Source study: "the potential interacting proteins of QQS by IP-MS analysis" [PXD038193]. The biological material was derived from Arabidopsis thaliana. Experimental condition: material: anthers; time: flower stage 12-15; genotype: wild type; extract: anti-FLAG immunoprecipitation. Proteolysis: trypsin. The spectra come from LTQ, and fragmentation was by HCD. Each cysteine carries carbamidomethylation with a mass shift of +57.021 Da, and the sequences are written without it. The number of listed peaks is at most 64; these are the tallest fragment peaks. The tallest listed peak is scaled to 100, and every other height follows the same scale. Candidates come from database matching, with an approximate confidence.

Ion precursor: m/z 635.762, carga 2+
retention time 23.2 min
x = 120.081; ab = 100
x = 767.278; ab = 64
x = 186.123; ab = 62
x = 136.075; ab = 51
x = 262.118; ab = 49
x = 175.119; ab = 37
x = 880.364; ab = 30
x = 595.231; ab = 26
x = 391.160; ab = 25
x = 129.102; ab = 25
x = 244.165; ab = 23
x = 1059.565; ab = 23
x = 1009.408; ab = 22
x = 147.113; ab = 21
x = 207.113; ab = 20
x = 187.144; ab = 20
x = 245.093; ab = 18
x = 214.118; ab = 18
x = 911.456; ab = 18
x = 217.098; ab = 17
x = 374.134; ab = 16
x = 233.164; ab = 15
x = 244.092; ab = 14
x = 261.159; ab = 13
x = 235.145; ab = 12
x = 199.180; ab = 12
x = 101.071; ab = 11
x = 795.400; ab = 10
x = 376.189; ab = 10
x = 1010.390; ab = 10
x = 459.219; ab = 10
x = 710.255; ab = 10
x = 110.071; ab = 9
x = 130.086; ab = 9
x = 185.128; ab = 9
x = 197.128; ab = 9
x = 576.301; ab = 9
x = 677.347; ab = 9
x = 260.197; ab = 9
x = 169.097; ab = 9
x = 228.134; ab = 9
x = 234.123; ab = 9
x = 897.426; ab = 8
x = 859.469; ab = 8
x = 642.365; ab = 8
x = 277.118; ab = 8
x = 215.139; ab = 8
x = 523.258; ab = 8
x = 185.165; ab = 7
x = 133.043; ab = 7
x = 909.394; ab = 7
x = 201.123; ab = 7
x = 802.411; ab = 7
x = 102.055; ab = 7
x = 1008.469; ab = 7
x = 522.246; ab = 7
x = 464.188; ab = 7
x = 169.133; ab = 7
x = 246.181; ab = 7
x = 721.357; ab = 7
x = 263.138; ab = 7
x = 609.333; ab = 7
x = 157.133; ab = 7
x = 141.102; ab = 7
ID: FNELGDMCER, probability 99%
Chemical formula: C51H79N15O19S2
Theoretical neutral mass: 1269.5118 Da
Cleavages seen: 7 of 9
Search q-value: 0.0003
Observed mass: 1269.509 Da
Stretches of unproven order: F1-N2, C8-E9
Annotated peaks: 175.12 -> y1, 464.19 -> y3, 595.23 -> y4, 710.26 -> y5, 767.28 -> y6, 880.36 -> y7, 1009.41 -> y8, 262.12 -> b2, 391.16 -> b3, 245.09 -> b2-NH3, 374.13 -> b3-NH3, 234.12 -> a2, 102.06 -> Imm-E, 120.08 -> Imm-F, 133.04 -> Imm-C(cam)